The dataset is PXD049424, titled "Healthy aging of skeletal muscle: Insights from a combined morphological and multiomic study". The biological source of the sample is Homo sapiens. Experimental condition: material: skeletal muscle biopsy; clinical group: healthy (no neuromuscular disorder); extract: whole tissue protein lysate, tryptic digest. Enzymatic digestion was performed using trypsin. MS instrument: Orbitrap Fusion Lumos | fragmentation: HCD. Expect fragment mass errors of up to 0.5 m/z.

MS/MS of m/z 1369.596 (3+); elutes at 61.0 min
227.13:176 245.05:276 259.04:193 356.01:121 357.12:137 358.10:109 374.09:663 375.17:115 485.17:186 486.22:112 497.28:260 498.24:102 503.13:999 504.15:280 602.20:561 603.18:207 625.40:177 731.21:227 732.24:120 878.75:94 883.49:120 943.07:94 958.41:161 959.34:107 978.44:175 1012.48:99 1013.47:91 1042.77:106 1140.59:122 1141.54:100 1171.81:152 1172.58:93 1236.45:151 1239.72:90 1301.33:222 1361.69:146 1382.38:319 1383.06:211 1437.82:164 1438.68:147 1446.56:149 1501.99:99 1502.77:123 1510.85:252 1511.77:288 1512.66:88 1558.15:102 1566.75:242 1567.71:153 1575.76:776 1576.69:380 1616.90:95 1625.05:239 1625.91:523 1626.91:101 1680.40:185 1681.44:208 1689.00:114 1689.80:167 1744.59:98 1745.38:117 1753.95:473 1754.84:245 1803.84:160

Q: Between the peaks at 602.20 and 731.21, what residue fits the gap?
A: Spacing 129.01 -> glutamate (E), residue mass 129.04.

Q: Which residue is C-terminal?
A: Residue: lysine (K).

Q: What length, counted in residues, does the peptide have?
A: 33 amino acid residues.

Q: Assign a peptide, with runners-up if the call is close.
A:
1. (+42.01)-SDEEVEQVEEQYEEEEEAQEEEEVQEEEKPRPK | 0.90

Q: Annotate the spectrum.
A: b4 503.13; b3 374.09; b5 602.20; y22++ 1382.38; b4 isotope 504.15; b2 245.05; y4 497.28; y24++ 1510.85; y26++ 1625.05; b6 731.21; b5 isotope 603.18; b4-H2O 485.17; y5 625.40; y2-NH3 or b2-H2O 227.13; y16++ 978.44; b8 958.41; y19++ 1171.81; y20++ 1236.45; y23++ 1446.56; y9 1140.59; b3-H2O 356.01; y7 883.49; b6 isotope 732.24; b3 isotope 375.17; y27++ 1689.00; b8 isotope 959.34; y17++ 1042.77; y4 isotope 498.24; y9 isotope 1141.54; y8 1012.48; y10 1239.72

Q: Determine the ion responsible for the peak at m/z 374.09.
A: That peak, m/z 374.09, is b3: the first 3 residues (SDE), charge 1+.

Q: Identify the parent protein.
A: Isoform 4 of Troponin T, fast skeletal muscle (TNNT3, P45378-4), residues 2 to 34.

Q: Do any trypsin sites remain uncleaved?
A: None present.